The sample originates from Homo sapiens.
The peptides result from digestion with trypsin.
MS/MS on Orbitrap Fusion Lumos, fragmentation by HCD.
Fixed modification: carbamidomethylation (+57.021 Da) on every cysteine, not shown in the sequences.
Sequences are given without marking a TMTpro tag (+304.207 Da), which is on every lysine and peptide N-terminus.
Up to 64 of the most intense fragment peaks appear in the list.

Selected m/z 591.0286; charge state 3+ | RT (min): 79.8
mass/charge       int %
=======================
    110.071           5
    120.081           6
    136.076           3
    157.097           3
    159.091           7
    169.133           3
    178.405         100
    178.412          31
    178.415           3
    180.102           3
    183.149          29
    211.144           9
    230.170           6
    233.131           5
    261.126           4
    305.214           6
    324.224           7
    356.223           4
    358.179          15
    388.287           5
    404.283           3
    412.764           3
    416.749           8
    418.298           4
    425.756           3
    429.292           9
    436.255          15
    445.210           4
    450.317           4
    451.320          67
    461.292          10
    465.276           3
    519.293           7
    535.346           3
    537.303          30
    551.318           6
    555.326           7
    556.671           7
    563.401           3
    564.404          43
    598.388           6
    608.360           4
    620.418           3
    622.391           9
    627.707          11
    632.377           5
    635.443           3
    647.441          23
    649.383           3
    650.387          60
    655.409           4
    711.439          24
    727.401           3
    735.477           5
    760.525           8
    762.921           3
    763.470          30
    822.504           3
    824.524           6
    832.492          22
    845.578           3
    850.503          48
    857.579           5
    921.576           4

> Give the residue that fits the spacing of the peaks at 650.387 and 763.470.
Measured gap 113.083 versus residue mass 113.084: a match to leucine or isoleucine (L/I).

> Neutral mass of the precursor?
It is 1770.064 Da, since (m/z − 1.00728) × 3 gives that value.

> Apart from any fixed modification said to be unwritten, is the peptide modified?
Yes, modified as follows: oxidation on M8.

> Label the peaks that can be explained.
183.149 internal-PL-CO
211.144 internal-PL
233.131 internal-LM(ox)-CO
261.126 internal-LM(ox)
305.214 whole tag
324.224 y3-CH4SO^2+
356.223 y3^2+
358.179 internal-PLM(ox)
412.764 y4^2+
429.292 y5-CH4SO^2+
436.255 b1
445.210 internal-SPLM(ox)
451.320 y1
461.292 y5^2+
519.293 b2-H2O
537.303 b2
564.404 y2
622.391 a3
632.377 b3-H2O
647.441 y3-CH4SO
650.387 b3
711.439 y3
735.477 a4
760.525 y4-CH4SO
763.470 b4
822.504 a5
824.524 y4
832.492 b5-H2O
850.503 b5
857.579 y5-CH4SO
921.576 y5

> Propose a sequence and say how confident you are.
{"MTLISPLM(ox)LK": "very high"}

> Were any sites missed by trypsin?
Missed cleavages: none.

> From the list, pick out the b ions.
b1, b2, b3, b4 and b5.